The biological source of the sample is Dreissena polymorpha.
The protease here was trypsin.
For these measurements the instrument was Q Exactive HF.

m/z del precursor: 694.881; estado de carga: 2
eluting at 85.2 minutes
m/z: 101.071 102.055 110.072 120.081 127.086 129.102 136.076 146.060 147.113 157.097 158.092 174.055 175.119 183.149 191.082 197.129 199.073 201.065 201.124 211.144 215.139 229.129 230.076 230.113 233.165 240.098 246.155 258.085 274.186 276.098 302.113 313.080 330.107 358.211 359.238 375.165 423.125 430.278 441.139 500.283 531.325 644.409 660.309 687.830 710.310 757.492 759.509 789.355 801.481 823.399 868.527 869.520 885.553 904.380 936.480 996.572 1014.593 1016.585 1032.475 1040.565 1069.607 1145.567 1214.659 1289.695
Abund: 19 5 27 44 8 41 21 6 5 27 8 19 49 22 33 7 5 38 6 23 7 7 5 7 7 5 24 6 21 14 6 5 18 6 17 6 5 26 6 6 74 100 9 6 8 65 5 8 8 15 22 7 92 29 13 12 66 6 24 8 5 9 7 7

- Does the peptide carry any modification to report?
  Yes. To report: dioxidation on W3.

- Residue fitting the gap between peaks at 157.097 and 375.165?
  It works out to 218.068, which fits tryptophan (W) with dioxidation (residue mass 218.069).

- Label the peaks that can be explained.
  y1	175.119
y2	246.155
y3	359.238
y4	430.278
y5	531.325
y6	644.409
y7	757.492
y8	885.553
y9	1014.593
y11	1289.695
b2	157.097
b3	375.165
y1-NH3	158.092
y2-NH3	229.129
y8-NH3	868.527
y9-H2O	996.572
a2	129.102
internal LT-H2O	197.129
internal LT	215.139
internal GW[Dioxidation]	276.098
imm Q	101.071
imm E	102.055

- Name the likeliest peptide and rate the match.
  VGW[Dioxidation]EQLLTAIAR (prob. 0.90)

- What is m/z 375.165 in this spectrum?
  You are looking at b3 at m/z 375.165, which corresponds to the first 3 residues (VGW), charge 1+.